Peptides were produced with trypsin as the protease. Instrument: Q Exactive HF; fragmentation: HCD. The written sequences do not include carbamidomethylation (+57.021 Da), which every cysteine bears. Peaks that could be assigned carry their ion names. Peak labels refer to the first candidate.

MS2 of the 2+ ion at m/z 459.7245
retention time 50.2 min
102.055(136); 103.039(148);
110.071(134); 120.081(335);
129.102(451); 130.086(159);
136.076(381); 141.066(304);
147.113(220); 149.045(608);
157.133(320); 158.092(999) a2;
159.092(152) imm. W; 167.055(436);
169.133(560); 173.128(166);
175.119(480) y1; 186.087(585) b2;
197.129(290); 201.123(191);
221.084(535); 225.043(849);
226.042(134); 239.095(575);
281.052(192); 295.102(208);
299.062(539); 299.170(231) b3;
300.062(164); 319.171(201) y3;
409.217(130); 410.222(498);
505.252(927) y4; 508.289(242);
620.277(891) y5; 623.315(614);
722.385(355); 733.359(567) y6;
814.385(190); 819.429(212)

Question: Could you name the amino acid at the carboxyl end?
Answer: Arginine, R.

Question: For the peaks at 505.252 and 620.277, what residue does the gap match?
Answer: For a gap of 115.025, the match is aspartate (D), with residue mass 115.027.

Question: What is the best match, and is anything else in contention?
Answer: NAIDWGSR
Estimated confidence: very strong

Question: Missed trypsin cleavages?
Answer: None.

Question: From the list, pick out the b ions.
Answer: b2 and b3.

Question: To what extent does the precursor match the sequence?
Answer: With a calculated m/z of 459.7250, the error comes to -1.2 ppm.